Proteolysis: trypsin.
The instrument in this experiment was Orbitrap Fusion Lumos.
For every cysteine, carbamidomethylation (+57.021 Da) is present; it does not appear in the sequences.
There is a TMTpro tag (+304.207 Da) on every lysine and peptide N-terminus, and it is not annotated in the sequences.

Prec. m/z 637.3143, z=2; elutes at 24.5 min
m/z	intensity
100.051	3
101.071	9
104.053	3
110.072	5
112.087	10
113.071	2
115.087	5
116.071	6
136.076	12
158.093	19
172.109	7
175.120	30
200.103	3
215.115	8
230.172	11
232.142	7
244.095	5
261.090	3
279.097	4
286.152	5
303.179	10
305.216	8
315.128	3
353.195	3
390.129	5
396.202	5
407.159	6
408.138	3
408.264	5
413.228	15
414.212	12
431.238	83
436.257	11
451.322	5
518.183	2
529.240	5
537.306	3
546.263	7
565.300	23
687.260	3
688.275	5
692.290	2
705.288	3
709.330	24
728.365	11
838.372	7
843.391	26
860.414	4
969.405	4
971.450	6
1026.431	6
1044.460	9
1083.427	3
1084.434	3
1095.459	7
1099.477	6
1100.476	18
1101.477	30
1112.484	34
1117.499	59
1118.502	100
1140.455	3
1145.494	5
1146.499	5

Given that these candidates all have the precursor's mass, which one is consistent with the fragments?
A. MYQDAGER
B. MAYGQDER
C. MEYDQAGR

C.

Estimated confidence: 99%
Assigned peaks:
* 175.120 = y1+ +R
* 232.142 = y2+ +G
* 303.179 = y3+ +A
* 431.238 = y4+ +Q
* 546.263 = y5+ +D
* 709.330 = y6+ +Y
* 838.372 = y7+ +E
* 436.257 = b1+ +M
* 565.300 = b2+ +E
* 728.365 = b3+ +Y
* 843.391 = b4+ +D
* 971.450 = b5+ +Q
* 158.093 = y1-NH3+
* 215.115 = y2-NH3+
* 286.152 = y3-NH3+
* 413.228 = y4-H2O+
* 414.212 = y4-NH3+
* 529.240 = y5-NH3+
* 408.264 = a1+
* 537.306 = a2+
* 172.109 = int(QA-CO)
* 200.103 = int(QA)
* 244.095 = int(DQ)
* 279.097 = int(YD)
* 315.128 = int(DQA)
* 407.159 = int(YDQ)
* 101.071 = imm(Q)
* 104.053 = imm(M)
* 112.087 = imm(R-NH3)
* 136.076 = imm(Y)
* 305.216 = cleaved tag